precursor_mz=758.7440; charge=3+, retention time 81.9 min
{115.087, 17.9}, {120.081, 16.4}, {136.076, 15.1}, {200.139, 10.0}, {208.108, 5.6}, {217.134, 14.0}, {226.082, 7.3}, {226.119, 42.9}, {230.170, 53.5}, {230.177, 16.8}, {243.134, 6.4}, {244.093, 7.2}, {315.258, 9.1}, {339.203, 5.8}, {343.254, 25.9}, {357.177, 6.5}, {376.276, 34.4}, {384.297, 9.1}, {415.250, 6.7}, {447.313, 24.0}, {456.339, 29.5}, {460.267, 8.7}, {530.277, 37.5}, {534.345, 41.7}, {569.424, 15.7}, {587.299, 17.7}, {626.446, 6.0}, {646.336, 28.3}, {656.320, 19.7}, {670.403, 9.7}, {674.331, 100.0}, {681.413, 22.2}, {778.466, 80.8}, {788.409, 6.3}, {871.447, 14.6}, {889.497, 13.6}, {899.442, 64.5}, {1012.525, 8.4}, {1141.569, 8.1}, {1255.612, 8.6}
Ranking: {"[TMT6plex]-GQDGSPQIENIQPFSAK[TMT6plex]": "99%"}
Modified residues: a TMT 6/10/11-plex tag on the N-terminus and a TMT 6/10/11-plex tag on K17 | Share of listed intensity explained: 76% | Backbone bonds with an ion: 13 of 16 | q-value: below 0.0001 | Protein: Signal transducer and activator of transcription 6 (STAT6, P42226) | Residues: 579-595 | Taxon: Homo sapiens | Order taken from the database: G1-Q2, P6-Q7, I11-Q12
Interpreted peaks:
{115.087, 17.9} (?), {120.081, 16.4} (F immonium), {136.076, 15.1} (?), {200.139, 10.0} (?), {208.108, 5.6} (?), {217.134, 14.0} (?), {226.082, 7.3} (?), {226.119, 42.9} (internal-PQ), {230.170, 53.5} (whole tag), {230.177, 16.8} (?), {243.134, 6.4} (internal-IE), {244.093, 7.2} (internal-QD), {315.258, 9.1} (?), {339.203, 5.8} (internal-PQI), {343.254, 25.9} (?), {357.177, 6.5} (internal-IEN), {376.276, 34.4} (y1+), {384.297, 9.1} (?), {415.250, 6.7} (b2+), {447.313, 24.0} (y2+), {456.339, 29.5} (?), {460.267, 8.7} (?), {530.277, 37.5} (b3+), {534.345, 41.7} (y3+), {569.424, 15.7} (?), {587.299, 17.7} (b4+), {626.446, 6.0} (?), {646.336, 28.3} (a5+), {656.320, 19.7} (b5-H2O+), {670.403, 9.7} (?), {674.331, 100.0} (b5+), {681.413, 22.2} (y4+), {778.466, 80.8} (y5+), {788.409, 6.3} (?), {871.447, 14.6} (a7+), {889.497, 13.6} (y6-NH3+), {899.442, 64.5} (b7+), {1012.525, 8.4} (b8+), {1141.569, 8.1} (b9+), {1255.612, 8.6} (b10+)

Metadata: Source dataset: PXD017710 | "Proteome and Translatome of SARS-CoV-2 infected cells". Organism(s): Homo sapiens. Conditions of this sample: run type: fraction series; material: cells; fraction: 4. Proteolysis: trypsin. Setup: Q Exactive HF, HCD.